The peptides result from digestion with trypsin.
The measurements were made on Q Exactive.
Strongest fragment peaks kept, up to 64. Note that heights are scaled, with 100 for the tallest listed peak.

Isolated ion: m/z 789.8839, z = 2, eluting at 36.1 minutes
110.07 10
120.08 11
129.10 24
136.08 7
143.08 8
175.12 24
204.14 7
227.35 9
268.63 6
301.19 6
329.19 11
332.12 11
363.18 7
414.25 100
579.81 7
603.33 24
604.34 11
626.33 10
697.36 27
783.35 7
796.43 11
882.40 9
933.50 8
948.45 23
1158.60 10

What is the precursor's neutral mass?
Taking the proton mass 1.00728 off the m/z and then multiplying by 2 gives 1577.753 Da.

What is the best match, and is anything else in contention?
{"DSFAPQHVAPDPAAR": "very high, 99%"}

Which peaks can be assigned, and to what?
y1	175.12
y4	414.25
y6	626.33
y7	697.36
y8	796.43
y9	933.50
y11	1158.60
y11++	579.81
b7	783.35
b8	882.40
b3-H2O	332.12
AA internal	143.08
PQH internal	363.18
Imm-H	110.07
Imm-F	120.08